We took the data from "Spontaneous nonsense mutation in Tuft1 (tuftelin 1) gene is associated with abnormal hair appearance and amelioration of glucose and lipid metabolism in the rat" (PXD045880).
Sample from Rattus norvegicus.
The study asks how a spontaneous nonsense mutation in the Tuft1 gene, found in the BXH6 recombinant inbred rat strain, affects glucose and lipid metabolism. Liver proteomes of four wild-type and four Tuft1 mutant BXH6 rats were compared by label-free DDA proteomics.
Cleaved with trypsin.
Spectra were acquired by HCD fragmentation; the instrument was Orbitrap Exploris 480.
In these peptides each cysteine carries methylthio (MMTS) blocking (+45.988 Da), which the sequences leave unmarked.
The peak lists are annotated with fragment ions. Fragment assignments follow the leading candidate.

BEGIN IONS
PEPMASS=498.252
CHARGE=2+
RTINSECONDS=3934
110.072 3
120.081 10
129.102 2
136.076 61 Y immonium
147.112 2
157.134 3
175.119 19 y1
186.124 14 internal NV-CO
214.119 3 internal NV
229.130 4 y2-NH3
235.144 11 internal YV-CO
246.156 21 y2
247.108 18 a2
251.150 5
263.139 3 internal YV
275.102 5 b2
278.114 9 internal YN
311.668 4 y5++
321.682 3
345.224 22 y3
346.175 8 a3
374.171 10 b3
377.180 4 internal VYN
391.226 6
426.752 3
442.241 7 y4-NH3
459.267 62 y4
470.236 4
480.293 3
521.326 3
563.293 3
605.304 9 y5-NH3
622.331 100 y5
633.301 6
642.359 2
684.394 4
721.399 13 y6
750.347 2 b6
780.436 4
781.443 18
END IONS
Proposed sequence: (-17.03)-QYVYNVAR
Chance of being right: 0.99
Mods: cyclisation to pyroglutamate on the N-terminus; Calculated monoisotopic mass: 994.4872 Da; Intensity explained: 83%; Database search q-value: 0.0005; Protein's organism: Rattus norvegicus; Measured neutral mass: 994.489 Da; Residues whose order the peaks leave open: Q1-Y2